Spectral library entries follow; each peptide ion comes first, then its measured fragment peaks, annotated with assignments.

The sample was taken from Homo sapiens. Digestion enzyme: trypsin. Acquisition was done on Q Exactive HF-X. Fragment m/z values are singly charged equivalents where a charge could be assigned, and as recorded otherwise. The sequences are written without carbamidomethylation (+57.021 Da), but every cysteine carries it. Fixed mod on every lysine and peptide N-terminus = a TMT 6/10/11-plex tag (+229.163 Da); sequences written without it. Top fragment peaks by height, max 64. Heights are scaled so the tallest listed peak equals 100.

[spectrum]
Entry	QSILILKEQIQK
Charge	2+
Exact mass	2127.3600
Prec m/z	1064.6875
m/z | Relative | label
----- | ----- | -----
110.072 | 2 | 
155.126 | 2 | 
156.123 | 2 | 
158.136 | 2 | 
173.150 | 4 | 
175.119 | 1 | 
175.157 | 2 | 
176.160 | 3 | 
186.153 | 2 | 
188.160 | 2 | 
214.100 | 1 | 
229.167 | 1 | 
230.171 | 47 | cleaved tag
247.197 | 1 | 
313.244 | 2 | 
330.235 | 7 | a_1
358.230 | 15 | b_1
376.277 | 15 | y_1
417.267 | 2 | a_2
427.252 | 2 | b_2-H2O
445.262 | 16 | b_2
487.309 | 2 | y_2-NH3
504.336 | 12 | y_2
530.351 | 6 | a_3
540.335 | 3 | b_3-H2O
559.350 | 2 | 
617.420 | 6 | y_3
643.436 | 2 | a_4
671.431 | 18 | b_4
728.452 | 2 | y_4-NH3
745.479 | 6 | y_4
784.515 | 12 | b_5
874.522 | 9 | y_5
897.598 | 6 | b_6
947.599 | 1 | 
961.578 | 2 | 
1046.627 | 4 | 
1055.687 | 2 | prec-H2O 2+
1097.733 | 1 | 
1114.682 | 14 | 
1187.737 | 1 | 
1231.780 | 11 | y_6
1254.859 | 6 | b_7
1343.861 | 7 | 
1344.864 | 11 | y_7
1383.901 | 7 | b_8
1457.950 | 9 | y_8
1468.921 | 1 | 
1483.964 | 2 | a_9
1511.958 | 11 | b_9
1570.031 | 5 | 
1571.033 | 6 | y_9
1597.051 | 2 | a_10
1625.044 | 6 | b_10
1684.119 | 3 | y_10
1753.104 | 7 | b_11
1771.142 | 9 | y_11
1899.209 | 3 | 
1954.227 | 4 | 
1971.247 | 23 | 
1974.256 | 12 | 
2082.356 | 1 | 
2111.352 | 7 | 
2128.375 | 100 | prec
Certainty: very strong

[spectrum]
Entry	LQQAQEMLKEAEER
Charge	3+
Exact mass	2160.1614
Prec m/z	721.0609
m/z | Relative | label
----- | ----- | -----
101.071 | 11 | imm. Q
102.055 | 9 | imm. E
104.053 | 3 | imm. M
110.072 | 22 | 
112.087 | 6 | imm. R-NH3
120.081 | 11 | 
133.043 | 4 | 
136.076 | 20 | 
158.093 | 7 | y_1-NH3
159.092 | 5 | 
173.150 | 7 | 
175.119 | 42 | y_1
176.160 | 5 | 
186.153 | 5 | 
188.160 | 6 | 
229.167 | 4 | 
230.171 | 100 | cleaved tag
240.098 | 4 | 
248.182 | 7 | 
287.136 | 4 | y_2-NH3
304.162 | 33 | y_2
313.245 | 4 | 
315.260 | 13 | a_1
343.255 | 20 | b_1
376.277 | 19 | 
386.261 | 4 | 
471.317 | 23 | b_2
489.362 | 6 | 
504.242 | 11 | y_4
572.400 | 4 | 
587.328 | 5 | 
599.373 | 17 | b_3
615.332 | 9 | 
633.285 | 3 | y_5
670.410 | 15 | b_4
714.398 | 9 | 
798.472 | 6 | b_5
813.469 | 4 | 
819.452 | 5 | 
844.448 | 4 | 
846.444 | 4 | 
927.512 | 6 | b_6
1058.554 | 4 | b_7
1103.627 | 4 | y_7
1158.779 | 4 | 
1234.668 | 9 | y_8
1260.828 | 4 | 
1528.895 | 6 | b_9
1563.814 | 6 | 
1639.903 | 5 | 
1657.938 | 6 | b_10
1728.976 | 5 | b_11
1801.906 | 7 | y_13-NH3
1818.925 | 7 | y_13
1847.927 | 6 | 
1858.020 | 9 | b_12
1933.014 | 6 | 
1987.032 | 10 | 
1990.034 | 7 | 
2004.050 | 33 | 
2007.060 | 32 | 
2123.211 | 5 | 
2145.153 | 4 | 
2162.179 | 80 | 
Certainty: very strong

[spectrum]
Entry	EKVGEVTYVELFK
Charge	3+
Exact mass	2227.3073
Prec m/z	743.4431
m/z | Relative | label
----- | ----- | -----
101.071 | 6 | 
110.072 | 47 | 
120.081 | 18 | imm. F
136.076 | 16 | imm. Y
156.124 | 4 | 
159.092 | 5 | 
173.150 | 7 | 
175.119 | 18 | 
176.160 | 4 | 
183.150 | 5 | 
186.154 | 4 | 
188.160 | 5 | 
204.135 | 6 | 
230.171 | 100 | cleaved tag
248.182 | 14 | 
304.163 | 6 | 
307.130 | 7 | 
313.245 | 4 | 
359.214 | 5 | b_1
376.277 | 35 | y_1
472.299 | 4 | 
480.311 | 11 | 
489.270 | 4 | VELF internal
523.346 | 19 | y_2
530.351 | 5 | 
564.339 | 6 | 
603.339 | 9 | 
636.430 | 12 | y_3
701.369 | 9 | 
716.424 | 13 | 
727.403 | 6 | 
765.473 | 13 | y_4
800.435 | 4 | 
801.437 | 5 | 
816.488 | 6 | 
854.485 | 7 | 
856.446 | 5 | 
864.542 | 8 | y_5
973.610 | 13 | a_5
1001.606 | 44 | b_5
1027.605 | 5 | y_6
1072.680 | 8 | a_6
1100.675 | 20 | b_6
1110.583 | 9 | 
1158.694 | 5 | 
1163.762 | 4 | 
1173.733 | 6 | a_7
1183.713 | 18 | b_7-H2O
1194.727 | 4 | 
1201.721 | 32 | b_7
1288.756 | 5 | 
1315.750 | 15 | 
1336.791 | 9 | a_8
1346.774 | 6 | b_8-H2O
1364.786 | 15 | b_8
1463.855 | 10 | b_9
1486.864 | 9 | 
1543.879 | 12 | 
1593.902 | 9 | 
1767.068 | 8 | 
2050.233 | 5 | 
2072.197 | 10 | 
2752.554 | 5 | 
2754.570 | 5 | 
Certainty: very strong